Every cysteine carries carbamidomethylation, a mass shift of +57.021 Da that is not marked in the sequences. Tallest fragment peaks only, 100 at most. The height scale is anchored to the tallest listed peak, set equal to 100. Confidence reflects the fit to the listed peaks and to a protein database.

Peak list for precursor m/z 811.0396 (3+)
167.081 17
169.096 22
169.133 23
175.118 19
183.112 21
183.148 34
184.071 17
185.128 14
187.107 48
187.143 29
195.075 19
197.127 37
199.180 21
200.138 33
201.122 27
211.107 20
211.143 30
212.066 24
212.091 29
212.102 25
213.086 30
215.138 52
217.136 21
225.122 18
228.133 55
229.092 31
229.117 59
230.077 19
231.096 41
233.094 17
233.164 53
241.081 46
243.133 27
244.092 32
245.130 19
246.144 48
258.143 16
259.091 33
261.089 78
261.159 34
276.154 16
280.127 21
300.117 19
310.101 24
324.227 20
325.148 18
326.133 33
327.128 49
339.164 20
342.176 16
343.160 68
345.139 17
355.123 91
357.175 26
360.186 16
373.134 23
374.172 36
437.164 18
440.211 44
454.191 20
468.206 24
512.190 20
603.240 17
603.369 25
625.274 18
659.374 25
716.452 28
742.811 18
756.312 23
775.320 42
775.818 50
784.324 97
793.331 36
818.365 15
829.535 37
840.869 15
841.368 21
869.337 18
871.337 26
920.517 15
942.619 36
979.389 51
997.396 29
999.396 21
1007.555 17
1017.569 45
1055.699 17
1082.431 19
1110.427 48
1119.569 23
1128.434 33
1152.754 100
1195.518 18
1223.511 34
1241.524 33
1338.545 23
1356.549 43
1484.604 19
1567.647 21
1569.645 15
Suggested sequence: EENLDMHQMLDQTLMELNNL
ID confidence: confident
PTMs: none
Matched intensity: 39%
Bonds covered: 11 of 19
Protein match: Tropomyosin 1 (TPM1, A0A671XSS9)
Taxon: Sparus aurata
Annotated peaks:
y2 +NL: 246.144
y3 +N: 360.186
b2 +EE: 259.091
b3 +N: 373.134
b7: 869.337
b8 +Q: 997.396
b9 +M: 1128.434
b10 +L: 1241.524
b11 +D: 1356.549
b12 +Q: 1484.604
b12(2+): 742.811
b13(2+) +T: 793.331
y2-H2O: 228.133
y2-NH3: 229.117
y3-H2O: 342.176
y3-NH3: 343.160
b2-H2O: 241.081
b3-H2O: 355.123
b4-H2O: 468.206
b8-H2O: 979.389
b9-H2O: 1110.427
b10-H2O: 1223.511
b11-H2O: 1338.545
b13-H2O: 1567.647
b13-H2O(2+): 784.324
b14-H2O(2+): 840.869
b14-NH3(2+): 841.368
a2: 231.096
a3: 345.139
internal ENL-H2O: 339.164
internal ENL: 357.175
internal LME: 374.172
internal DMHQ: 512.190

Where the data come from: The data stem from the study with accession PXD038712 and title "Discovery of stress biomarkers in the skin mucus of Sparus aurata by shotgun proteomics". The specimen is from Sparus aurata. Sample details: material: skin mucus; treatment: hypoxia. The proteins had been digested by trypsin. The mass spectrometer was Q Exactive.